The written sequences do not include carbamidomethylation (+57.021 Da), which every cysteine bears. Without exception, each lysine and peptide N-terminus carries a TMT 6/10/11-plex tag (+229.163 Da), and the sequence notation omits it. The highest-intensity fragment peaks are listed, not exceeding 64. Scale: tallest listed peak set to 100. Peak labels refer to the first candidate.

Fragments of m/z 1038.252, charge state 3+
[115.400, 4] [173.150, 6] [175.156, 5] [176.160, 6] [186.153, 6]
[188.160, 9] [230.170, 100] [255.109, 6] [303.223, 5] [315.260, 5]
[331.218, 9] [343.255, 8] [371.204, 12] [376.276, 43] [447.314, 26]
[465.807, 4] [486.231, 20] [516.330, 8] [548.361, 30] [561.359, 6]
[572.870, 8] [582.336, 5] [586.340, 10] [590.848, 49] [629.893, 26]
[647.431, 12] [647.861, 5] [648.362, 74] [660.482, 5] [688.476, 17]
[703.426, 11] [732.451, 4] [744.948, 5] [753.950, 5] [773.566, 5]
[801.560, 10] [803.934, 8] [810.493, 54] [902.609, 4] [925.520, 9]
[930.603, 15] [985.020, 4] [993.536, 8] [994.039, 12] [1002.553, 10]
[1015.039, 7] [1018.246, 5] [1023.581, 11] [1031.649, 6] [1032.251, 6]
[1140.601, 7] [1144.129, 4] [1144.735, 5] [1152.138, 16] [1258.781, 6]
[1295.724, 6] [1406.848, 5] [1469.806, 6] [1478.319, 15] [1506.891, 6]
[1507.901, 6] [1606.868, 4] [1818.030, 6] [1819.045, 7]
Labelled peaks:
* 376.276 = y1 +K
* 447.314 = y2 +A
* 548.361 = y3 +T
* 647.431 = y4 +V
* 810.493 = y5 +Y
* 925.520 = y6 +D
* 590.848 = y8^2 +RV
* 1295.724 = y9 +D
* 648.362 = y9^2
* 1606.868 = y12 +PVD
* 803.934 = y12^2
* 985.020 = y15^2 +NFT
* 331.218 = b1 +T
* 688.476 = b2 +K
* 801.560 = b3 +I
* 930.603 = b4 +E
* 465.807 = b4^2
* 1031.649 = b5 +T
* 516.330 = b5^2
* 1144.735 = b6 +L
* 572.870 = b6^2
* 1258.781 = b7 +N
* 629.893 = b7^2
* 703.426 = b8^2 +F
* 1506.891 = b9 +T
* 753.950 = b9^2
* 1818.030 = b12 +PVD
* 1152.138 = b16^2
* 582.336 = y8-NH3^2
* 744.948 = b9-H2O^2
* 303.223 = a1
* 660.482 = a2
* 773.566 = a3
* 902.609 = a4
* 1032.251 = prec-H2O^3
* 371.204 = internal-DRV
* 486.231 = internal-VDDR
* 230.170 = tag ion
* 1507.901 = b9 iso1
* 1819.045 = b12 iso1
Match: TKIETLNFTPVDDRVDYVTAK - confident
Elemental formula: C132[13C]12H233N30[15N]3O42; Calculated monoisotopic mass: 3111.7425 Da; Matched intensity: 79%; Species: Mus musculus; Precursor neutral mass: 3111.734 Da

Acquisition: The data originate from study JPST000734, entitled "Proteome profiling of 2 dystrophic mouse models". Organism of origin: Mus musculus. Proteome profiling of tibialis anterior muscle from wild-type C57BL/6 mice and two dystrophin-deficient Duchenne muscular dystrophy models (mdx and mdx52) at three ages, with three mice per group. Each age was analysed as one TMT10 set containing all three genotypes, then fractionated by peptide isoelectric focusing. Recorded for this sample: strain: C57BL/6 background; material: tibialis anterior muscle; health: mixed: healthy and Duchenne muscular dystrophy models; time: 16 weeks of age; multiplexed genotypes: wild type, mdx, mdx52 (3 mice each); fraction: IEF fraction 61. Peptides were produced with trypsin as the protease. The mass spectrometer used was Q Exactive, with HCD as the fragmentation method.